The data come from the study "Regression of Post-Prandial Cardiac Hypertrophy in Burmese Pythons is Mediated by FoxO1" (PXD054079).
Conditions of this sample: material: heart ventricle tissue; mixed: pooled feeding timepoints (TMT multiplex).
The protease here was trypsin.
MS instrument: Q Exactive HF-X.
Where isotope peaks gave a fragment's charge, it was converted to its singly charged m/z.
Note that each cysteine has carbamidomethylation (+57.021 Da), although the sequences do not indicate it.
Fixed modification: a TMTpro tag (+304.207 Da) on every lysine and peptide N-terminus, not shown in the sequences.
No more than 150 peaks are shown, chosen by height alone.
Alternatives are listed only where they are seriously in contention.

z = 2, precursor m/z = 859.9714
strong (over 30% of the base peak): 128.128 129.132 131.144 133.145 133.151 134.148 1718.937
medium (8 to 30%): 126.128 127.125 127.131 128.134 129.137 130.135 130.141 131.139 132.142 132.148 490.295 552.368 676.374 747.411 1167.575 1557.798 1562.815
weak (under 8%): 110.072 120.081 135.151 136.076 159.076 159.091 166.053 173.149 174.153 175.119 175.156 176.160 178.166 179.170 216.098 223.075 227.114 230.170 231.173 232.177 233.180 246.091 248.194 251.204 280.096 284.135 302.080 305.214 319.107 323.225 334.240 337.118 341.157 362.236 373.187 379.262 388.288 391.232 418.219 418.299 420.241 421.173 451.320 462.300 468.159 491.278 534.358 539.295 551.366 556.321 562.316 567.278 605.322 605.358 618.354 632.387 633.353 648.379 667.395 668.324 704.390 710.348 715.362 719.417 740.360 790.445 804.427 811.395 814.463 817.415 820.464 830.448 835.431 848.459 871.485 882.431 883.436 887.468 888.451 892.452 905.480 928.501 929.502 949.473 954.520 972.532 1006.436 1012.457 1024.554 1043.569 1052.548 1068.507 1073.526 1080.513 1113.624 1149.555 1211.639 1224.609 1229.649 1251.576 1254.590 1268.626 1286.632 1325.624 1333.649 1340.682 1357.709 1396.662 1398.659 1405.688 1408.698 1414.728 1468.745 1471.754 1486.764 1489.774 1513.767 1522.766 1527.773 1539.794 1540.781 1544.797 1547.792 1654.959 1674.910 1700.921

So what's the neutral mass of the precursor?
(m/z − 1.00728) × 2 = 1717.928 Da.

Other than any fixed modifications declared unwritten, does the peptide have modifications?
No modifications to list.

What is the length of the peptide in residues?
10 residues in total.

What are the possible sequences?
GQWATGFDTK, 99%

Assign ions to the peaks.
- 120.081: imm. F
- 126.128: reporter
- 127.125: reporter
- 127.131: reporter
- 128.128: reporter
- 128.134: reporter
- 129.132: reporter
- 129.137: reporter
- 130.135: reporter
- 130.141: reporter
- 131.139: reporter
- 131.144: reporter
- 132.142: reporter
- 132.148: reporter
- 133.145: reporter
- 133.151: reporter
- 134.148: reporter
- 135.151: reporter
- 159.076: internal TG
- 159.091: imm. W
- 305.214: cleaved tag
- 334.240: a1
- 362.236: b1
- 421.173: internal TGFD
- 451.320: y1
- 462.300: a2
- 490.295: b2
- 534.358: y2-18
- 552.368: y2
- 648.379: a3
- 667.395: y3
- 676.374: b3
- 719.417: a4
- 747.411: b4
- 814.463: y4
- 820.464: a5
- 830.448: b5-18
- 848.459: b5
- 871.485: y5
- 887.468: b6-18
- 888.451: b6-17
- 905.480: b6
- 954.520: y6-18
- 972.532: y6
- 1024.554: a7
- 1043.569: y7
- 1052.548: b7
- 1149.555: b8-18
- 1167.575: b8
- 1211.639: y8-18
- 1229.649: y8
- 1268.626: b9
- 1340.682: y9-17
- 1357.709: y9
- 1718.937: parent